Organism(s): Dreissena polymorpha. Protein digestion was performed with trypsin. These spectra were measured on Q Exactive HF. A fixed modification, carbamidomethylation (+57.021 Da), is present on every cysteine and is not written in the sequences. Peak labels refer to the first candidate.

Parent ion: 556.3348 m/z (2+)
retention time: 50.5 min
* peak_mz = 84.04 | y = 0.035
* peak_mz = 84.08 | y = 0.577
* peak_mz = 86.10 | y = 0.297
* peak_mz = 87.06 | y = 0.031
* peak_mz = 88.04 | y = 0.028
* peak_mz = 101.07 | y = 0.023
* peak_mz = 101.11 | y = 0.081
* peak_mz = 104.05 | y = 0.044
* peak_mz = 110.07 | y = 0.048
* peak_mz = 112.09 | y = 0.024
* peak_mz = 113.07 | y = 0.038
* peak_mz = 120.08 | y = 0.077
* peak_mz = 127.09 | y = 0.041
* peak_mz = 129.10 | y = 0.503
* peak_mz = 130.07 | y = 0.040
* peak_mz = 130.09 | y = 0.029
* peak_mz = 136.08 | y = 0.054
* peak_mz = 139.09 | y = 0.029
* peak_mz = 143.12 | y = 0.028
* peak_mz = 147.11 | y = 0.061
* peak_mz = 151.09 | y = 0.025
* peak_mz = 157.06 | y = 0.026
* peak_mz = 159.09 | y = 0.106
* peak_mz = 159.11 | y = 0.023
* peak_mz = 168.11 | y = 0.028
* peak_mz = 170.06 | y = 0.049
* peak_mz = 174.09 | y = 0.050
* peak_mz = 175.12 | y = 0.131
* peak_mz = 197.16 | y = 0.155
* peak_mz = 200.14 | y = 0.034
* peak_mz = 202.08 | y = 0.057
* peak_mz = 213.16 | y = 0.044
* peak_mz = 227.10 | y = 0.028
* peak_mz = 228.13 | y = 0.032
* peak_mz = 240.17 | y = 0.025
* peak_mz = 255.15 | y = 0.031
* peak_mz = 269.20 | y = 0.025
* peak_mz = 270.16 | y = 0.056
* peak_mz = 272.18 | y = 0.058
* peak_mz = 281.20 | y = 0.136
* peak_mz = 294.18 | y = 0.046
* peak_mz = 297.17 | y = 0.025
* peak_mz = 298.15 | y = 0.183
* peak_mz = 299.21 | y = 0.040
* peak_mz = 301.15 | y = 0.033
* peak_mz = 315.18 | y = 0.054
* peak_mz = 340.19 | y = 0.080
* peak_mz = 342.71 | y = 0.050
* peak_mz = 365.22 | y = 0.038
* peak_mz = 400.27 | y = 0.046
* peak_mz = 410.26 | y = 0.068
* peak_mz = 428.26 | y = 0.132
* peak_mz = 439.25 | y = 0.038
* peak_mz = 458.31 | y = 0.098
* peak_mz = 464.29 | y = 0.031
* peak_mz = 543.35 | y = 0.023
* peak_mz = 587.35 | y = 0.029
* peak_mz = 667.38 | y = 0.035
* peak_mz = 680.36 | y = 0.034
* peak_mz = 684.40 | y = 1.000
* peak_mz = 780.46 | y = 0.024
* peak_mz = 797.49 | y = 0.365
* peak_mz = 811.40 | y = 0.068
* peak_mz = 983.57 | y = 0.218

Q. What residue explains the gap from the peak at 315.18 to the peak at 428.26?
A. The separation is 113.08, consistent with leucine or isoleucine (L/I) at residue mass 113.08.

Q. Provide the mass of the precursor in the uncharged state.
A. Subtract 1.00728 from the m/z and multiply the result by 2: 1110.655 Da.

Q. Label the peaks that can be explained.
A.
* 175.12 = y1 +R
* 458.31 = y4 +LVA
* 587.35 = y5 +E
* 294.18 = y5 2+
* 684.40 = y6 +P
* 342.71 = y6 2+
* 797.49 = y7 +I
* 983.57 = y8 +W
* 315.18 = b2 +KW
* 428.26 = b3 +I
* 667.38 = y6-NH3
* 780.46 = y7-NH3
* 297.17 = b2-H2O
* 298.15 = b2-NH3
* 410.26 = b3-H2O
* 101.11 = a1
* 400.27 = a3
* 213.16 = int(LV)
* 227.10 = int(PE)
* 340.19 = int(IPE)
* 439.25 = int(PELV)
* 84.04 = immonium E-H2O
* 84.08 = immonium K-NH3
* 86.10 = immonium L/I
* 112.09 = immonium R-NH3
* 159.09 = immonium W

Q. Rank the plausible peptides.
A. KWIPELVAR
Assignment confidence: high

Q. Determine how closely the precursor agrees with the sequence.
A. By calculation the m/z is 556.3348, which means an error of +0.1 ppm.

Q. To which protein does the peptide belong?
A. methylmalonate-semialdehyde dehydrogenase (CoA acylating) (DPMN_094828, A0A9D4L5R8), residues 319 to 327.